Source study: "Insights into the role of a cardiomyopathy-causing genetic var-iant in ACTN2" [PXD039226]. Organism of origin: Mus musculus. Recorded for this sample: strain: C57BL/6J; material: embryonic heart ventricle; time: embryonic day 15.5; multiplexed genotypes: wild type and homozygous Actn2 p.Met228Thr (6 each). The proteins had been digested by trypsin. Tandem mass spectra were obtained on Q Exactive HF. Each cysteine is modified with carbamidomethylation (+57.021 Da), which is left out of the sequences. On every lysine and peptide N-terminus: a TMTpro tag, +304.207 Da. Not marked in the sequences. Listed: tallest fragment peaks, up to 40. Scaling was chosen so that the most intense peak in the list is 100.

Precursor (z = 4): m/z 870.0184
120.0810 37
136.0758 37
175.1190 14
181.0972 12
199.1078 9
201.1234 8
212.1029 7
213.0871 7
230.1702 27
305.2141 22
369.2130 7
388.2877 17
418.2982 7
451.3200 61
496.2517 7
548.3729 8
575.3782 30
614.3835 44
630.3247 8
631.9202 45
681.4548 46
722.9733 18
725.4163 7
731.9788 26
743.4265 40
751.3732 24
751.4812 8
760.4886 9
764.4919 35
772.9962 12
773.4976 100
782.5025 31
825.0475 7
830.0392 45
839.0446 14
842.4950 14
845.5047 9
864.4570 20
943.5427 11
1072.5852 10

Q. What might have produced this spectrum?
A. LKLGEIVTTIPTIGFNVETVEYK 0.99

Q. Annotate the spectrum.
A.
451.3200 y1
614.3835 y2
743.4265 y3
842.4950 y4
943.5427 y5
1072.5852 y6
418.2982 b1
575.3782 b5 2+
631.9202 b6 2+
681.4548 b7 2+
731.9788 b8 2+
782.5025 b9 2+
839.0446 b10 2+
725.4163 y3-H2O
722.9733 b8-H2O 2+
773.4976 b9-H2O 2+
830.0392 b10-H2O 2+
181.0972 internal PT-H2O
199.1078 internal PT
201.1234 internal VT
369.2130 internal PTIG
630.3247 internal PTIGFN
120.0810 immonium F
136.0758 immonium Y
305.2141 tag ion

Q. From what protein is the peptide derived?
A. ADP-ribosylation factor 1 (Arf1, P84078), residues 37 to 59 (not unique: other genes encoding it, 4).

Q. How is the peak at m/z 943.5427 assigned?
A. Ion y5 is the peak at m/z 943.5427: the last 5 residues (TVEYK), charge 1+.

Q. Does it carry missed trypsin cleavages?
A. 1 left uncut: after K2.